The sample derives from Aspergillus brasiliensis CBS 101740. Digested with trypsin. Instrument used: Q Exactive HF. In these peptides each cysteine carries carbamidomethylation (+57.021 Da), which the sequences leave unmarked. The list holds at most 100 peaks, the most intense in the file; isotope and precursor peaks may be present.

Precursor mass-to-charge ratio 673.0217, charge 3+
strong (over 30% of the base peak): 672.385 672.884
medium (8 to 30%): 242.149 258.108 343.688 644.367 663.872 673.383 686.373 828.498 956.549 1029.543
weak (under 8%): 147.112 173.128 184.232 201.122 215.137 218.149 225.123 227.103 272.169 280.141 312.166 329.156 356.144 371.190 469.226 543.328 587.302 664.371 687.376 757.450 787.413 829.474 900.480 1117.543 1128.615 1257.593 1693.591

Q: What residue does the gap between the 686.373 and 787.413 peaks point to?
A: Spacing 101.040 -> threonine (T), residue mass 101.048.

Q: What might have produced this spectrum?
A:
  IQENFKEVELTPEEIAK [almost certain]

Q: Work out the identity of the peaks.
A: 147.112 -> y1, 218.149 -> y2, 686.373 -> y6, 343.688 -> y6++, 787.413 -> y7, 1029.543 -> y9, 1128.615 -> y10, 242.149 -> b2, 371.190 -> b3, 1117.543 -> b9, 201.122 -> y2-NH3, 225.123 -> b2-NH3, 215.137 -> internal LT, 227.103 -> internal PE, 258.108 -> internal QE, 356.144 -> internal PEE, 469.226 -> internal PEEI, 687.376 -> y6 iso1

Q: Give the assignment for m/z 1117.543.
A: It is b9 at m/z 1117.543: the first 9 residues (IQENFKEVE), charge 1+.

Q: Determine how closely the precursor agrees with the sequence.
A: We calculate m/z 673.0211, so the error is +0.9 ppm.